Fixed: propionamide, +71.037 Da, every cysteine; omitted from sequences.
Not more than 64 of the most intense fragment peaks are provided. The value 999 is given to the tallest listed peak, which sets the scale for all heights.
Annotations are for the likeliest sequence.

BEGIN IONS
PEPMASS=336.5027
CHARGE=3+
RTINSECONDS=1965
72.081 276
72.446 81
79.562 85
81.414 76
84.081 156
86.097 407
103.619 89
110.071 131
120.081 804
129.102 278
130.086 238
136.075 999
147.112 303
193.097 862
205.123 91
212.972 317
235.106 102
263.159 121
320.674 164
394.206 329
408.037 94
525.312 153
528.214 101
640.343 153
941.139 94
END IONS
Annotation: imm. Y (136.075); a2 (193.097); imm. F (120.081); imm. L/I (86.097); y6^2 (394.206); y1 (147.112); y1-18 (129.102); y1-17 (130.086); y5^2 (320.674); imm. K-17 (84.081); y5 (640.343); y4 (525.312); imm. H (110.071); y4^2 (263.159)
Candidate peptides:
#1 GYFDHQLK, probability 99%
Modifications: none
Monoisotopic mass: 1006.4872 Da
Precursor error: -1.0 ppm
Share of listed intensity explained: 78%
Bonds covered: 4 of 7
Protein match: Large ribosomal subunit protein mL49 (MRPL49, F1MQ25)
Species: Bos taurus
Order taken from the database: G1-Y2, H5-L7

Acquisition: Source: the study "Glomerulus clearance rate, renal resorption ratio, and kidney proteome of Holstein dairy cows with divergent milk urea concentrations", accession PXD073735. Sample species: Bos taurus. Sample conditions: strain: German Holstein; material: kidney cortex and medulla; medium: total mixed ration, 15% crude protein. Proteins were digested with trypsin. Source instrument: Q Exactive HF.